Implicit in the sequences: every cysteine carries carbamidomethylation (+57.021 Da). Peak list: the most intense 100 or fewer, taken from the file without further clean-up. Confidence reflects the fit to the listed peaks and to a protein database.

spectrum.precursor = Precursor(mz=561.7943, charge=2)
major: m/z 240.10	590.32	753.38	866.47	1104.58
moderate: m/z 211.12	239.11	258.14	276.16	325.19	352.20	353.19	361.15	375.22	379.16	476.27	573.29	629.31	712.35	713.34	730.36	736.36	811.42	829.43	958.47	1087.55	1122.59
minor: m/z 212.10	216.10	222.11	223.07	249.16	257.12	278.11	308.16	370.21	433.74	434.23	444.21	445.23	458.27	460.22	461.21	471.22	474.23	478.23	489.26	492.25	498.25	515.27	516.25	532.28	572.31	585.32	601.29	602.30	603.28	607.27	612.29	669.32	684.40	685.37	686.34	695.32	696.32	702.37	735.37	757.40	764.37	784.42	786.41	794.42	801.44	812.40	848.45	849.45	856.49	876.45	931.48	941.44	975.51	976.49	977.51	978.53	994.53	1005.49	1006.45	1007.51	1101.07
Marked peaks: 239.11 = b2-H2O | 240.10 = b2-NH3 | 257.12 = b2 | 258.14 = y2-H2O | 276.16 = y2 | 278.11 = YN internal | 352.20 = b3-H2O | 353.19 = b3-NH3 | 361.15 = YNT-H2O internal | 370.21 = b3 | 375.22 = y3 | 379.16 = YNT internal | 433.74 = y7++ | 444.21 = NTVE internal | 458.27 = y4-H2O | 476.27 = y4 | 478.23 = YNTV internal | 489.26 = y8-NH3++ | 492.25 = IYNT internal | 515.27 = b4-H2O | 516.25 = b4-NH3 | 572.31 = y5-H2O | 573.29 = y5-NH3 | 590.32 = y5 | 629.31 = b5-H2O | 730.36 = b6-H2O | 735.37 = y6-H2O | 736.36 = y6-NH3 | 753.38 = y6 | 829.43 = b7-H2O | 848.45 = y7-H2O | 849.45 = y7-H2O iso1 | 866.47 = y7 | 958.47 = b8-H2O | 976.49 = b8 | 977.51 = y8-NH3 | 994.53 = y8 | 1122.59 = p
Best candidate: QQIYNTVEK [high, 99%]
Calculated monoisotopic mass: 1121.5717 Da
Explained intensity: 61%
Bonds covered: 8 of 8
Precursor neutral mass: 1121.574 Da

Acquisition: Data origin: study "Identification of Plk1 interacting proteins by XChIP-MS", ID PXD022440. The sample was sourced from Xenopus laevis. The study asks which chromatin-bound and nuclear proteins interact with Polo-like kinase 1 during unperturbed DNA replication in Xenopus egg extracts. Sperm nuclei replicated in extract for 15 or 60 minutes were cross-linked, their chromatin was sheared, and it was immunoprecipitated with anti-Plk1 or pre-immune control serum before shotgun proteomics. Conditions of this sample: material: chromatin immunoprecipitate from sperm nuclei replicated in egg extract; extract: formaldehyde cross-linked chromatin immunoprecipitation, in-gel tryptic digest. The protease used was trypsin. The experiment used TripleTOF 4600 as its mass spectrometer.